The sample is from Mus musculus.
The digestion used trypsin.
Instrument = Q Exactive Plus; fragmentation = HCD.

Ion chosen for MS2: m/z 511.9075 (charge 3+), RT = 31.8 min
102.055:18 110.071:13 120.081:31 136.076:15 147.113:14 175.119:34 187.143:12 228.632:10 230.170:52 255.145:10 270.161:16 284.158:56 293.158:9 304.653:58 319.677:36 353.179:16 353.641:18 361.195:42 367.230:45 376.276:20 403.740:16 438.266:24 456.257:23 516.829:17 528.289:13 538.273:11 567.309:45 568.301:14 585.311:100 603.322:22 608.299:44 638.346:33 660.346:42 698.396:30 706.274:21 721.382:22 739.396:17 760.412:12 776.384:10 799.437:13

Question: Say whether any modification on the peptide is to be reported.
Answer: The answer is yes: a TMT 6/10/11-plex tag on the N-terminus and phosphorylation on S3.

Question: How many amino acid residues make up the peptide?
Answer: Length: 12 residues.

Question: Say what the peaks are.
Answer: 110.071 is H immonium, 120.081 is F immonium, 175.119 is y1, 228.632 is y4^2+, 230.170 is intact tag, 255.145 is y2-NH3, 304.653 is b4-H3PO4^2+, 353.179 is b5-H3PO4^2+, 353.641 is b4^2+, 367.230 is b1, 456.257 is y4, 608.299 is b4-H3PO4, 660.346 is y6, 706.274 is b4, 776.384 is b6-H3PO4

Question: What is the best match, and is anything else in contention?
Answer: [TMT6plex]-HGS[Phospho]DPAFGPSPR
Probability: 99%
Other contenders: none